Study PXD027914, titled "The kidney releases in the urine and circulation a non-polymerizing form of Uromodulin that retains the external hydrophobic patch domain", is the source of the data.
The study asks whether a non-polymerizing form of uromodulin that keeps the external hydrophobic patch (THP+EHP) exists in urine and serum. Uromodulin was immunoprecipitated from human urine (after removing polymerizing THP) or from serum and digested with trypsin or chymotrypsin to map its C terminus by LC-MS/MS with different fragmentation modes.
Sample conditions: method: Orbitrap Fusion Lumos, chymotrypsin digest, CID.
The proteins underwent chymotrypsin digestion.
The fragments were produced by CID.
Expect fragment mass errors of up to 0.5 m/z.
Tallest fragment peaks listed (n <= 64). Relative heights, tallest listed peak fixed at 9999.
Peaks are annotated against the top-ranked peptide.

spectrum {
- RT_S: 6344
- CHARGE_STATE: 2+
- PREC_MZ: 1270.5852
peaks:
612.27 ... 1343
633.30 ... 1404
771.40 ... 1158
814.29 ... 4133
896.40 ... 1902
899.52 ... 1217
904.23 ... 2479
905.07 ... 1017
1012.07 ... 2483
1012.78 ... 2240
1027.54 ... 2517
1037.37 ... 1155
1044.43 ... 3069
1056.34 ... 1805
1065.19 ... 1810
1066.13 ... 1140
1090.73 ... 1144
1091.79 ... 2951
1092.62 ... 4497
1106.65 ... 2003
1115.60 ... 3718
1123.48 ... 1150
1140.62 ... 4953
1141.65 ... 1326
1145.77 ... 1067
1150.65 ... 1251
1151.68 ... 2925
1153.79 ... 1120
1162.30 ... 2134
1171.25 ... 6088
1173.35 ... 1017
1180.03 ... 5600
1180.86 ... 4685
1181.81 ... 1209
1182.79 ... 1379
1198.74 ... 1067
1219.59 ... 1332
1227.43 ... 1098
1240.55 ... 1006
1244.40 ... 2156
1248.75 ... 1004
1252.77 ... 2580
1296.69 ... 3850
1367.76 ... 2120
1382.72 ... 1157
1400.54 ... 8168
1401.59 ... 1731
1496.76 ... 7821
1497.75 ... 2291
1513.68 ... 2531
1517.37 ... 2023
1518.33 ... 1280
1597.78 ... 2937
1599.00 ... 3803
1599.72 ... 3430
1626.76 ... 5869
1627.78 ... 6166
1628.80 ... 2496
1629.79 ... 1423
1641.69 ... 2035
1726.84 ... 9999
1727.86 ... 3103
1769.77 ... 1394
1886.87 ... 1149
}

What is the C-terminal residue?
Tyrosine, symbol Y.

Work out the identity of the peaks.
814.29: y6
1044.43: y8
1173.35: y9
1244.40: y10
1400.54: y11
1513.68: y12
1641.69: y13
1769.77: y14
771.40: b7
899.52: b8
1027.54: b9
1140.62: b10
1296.69: b11
1367.76: b12
1496.76: b13
1597.78: b14
1726.84: b15
1886.87: b16
1065.19: b18++
1115.60: b19++
1180.03: b20++
1123.48: b10-NH3
1141.65: b10 M+1
1401.59: y11 M+1
1497.75: b13 M+1
1727.86: b15 M+1

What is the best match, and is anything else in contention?
  SALEEQLQQIRAETEC(cam)QNTEY | confident, 99%